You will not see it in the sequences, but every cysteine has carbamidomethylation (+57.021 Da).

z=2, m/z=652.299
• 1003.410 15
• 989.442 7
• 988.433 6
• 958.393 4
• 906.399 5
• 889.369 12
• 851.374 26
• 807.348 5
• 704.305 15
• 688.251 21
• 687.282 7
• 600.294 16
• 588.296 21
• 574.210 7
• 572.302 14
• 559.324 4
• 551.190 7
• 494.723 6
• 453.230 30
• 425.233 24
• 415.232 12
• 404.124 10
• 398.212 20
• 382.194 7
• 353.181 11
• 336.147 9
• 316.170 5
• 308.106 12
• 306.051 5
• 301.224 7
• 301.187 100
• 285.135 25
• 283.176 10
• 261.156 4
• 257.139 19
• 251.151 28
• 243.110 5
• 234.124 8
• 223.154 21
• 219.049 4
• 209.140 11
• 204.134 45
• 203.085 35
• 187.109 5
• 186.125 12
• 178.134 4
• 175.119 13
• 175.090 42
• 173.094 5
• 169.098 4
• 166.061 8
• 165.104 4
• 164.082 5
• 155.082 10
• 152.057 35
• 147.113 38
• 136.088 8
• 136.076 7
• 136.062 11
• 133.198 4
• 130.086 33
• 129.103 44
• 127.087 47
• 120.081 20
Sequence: AMLHFCENPGK
Match confidence: 0.99
Chemical formula: C56H86N16O16S2; Intensity explained: 75%; Bonds covered: 8 of 10; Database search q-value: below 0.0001; From protein: Aerobic respiration control protein ArcA (arcA, B4EY55); Residues: 168-178; Organism: Proteus mirabilis; Precursor neutral mass: 1302.583 Da; Stretches of unproven order: A1-M2, C6-E7
Fragment assignments:
immonium F: 120.081
int. PG-CO: 127.087
y1-H2O: 129.103
y1-NH3: 130.086
y1: 147.113
int. PG: 155.082
a2: 175.090
y2-H2O: 186.125
y2-NH3: 187.109
b2: 203.085
y2: 204.134
int. LH-CO: 223.154
int. LH: 251.151
int. HF-CO: 257.139
y3-H2O: 283.176
int. HF: 285.135
y3: 301.187
int. FC: 308.106
b3: 316.170
int. MLH: 382.194
int. CEN: 404.124
y4: 415.232
a4: 425.233
b4: 453.230
y8^2: 494.723
int. FCEN: 551.190
a5: 572.302
int. HFCE: 574.210
b5: 600.294
y6-NH3: 687.282
y6: 704.305
y7: 851.374
b7: 889.369
y8: 988.433
y8 iso1: 989.442
b8: 1003.410

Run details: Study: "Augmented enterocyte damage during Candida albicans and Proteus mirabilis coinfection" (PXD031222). Species in the dataset: Candida albicans and Proteus mirabilis HI4320. Experimental condition: strain: HI4320; medium: KBM cell culture medium; treatment: none (unconditioned medium); time: 5 h. The peptides come from proteins digested with trypsin. Measurements were performed with Q Exactive HF as the instrument.